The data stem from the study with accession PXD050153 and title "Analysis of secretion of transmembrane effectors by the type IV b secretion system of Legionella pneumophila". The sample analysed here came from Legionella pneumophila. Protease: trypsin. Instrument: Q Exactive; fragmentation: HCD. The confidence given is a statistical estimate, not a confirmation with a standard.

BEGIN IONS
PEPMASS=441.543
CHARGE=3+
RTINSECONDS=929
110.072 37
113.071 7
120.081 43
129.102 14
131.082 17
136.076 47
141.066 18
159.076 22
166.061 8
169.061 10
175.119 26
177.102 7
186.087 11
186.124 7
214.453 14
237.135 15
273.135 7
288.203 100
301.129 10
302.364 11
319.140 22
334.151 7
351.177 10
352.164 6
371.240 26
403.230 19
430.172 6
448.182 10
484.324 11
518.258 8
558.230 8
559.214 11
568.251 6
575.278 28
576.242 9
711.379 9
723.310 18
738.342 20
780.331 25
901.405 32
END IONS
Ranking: {"ANVHYYGDDIR": "near certain"}
Modified residues: none | Theoretical neutral mass: 1321.6051 Da | Intensity explained: 53% | Cleavages seen: 8 of 10 | Order taken from the database: A1-N2, V3-H4
Matched peaks:
- 110.072: Imm-H
- 136.076: Imm-Y
- 169.061: b2-NH3
- 175.119: y1
- 186.087: b2
- 237.135: internal-VH
- 273.135: internal-HY-CO
- 288.203: y2
- 301.129: internal-HY
- 351.177: internal-NVH
- 403.230: y3
- 518.258: y4
- 568.251: b5-NH3
- 575.278: y5
- 738.342: y6
- 901.405: y7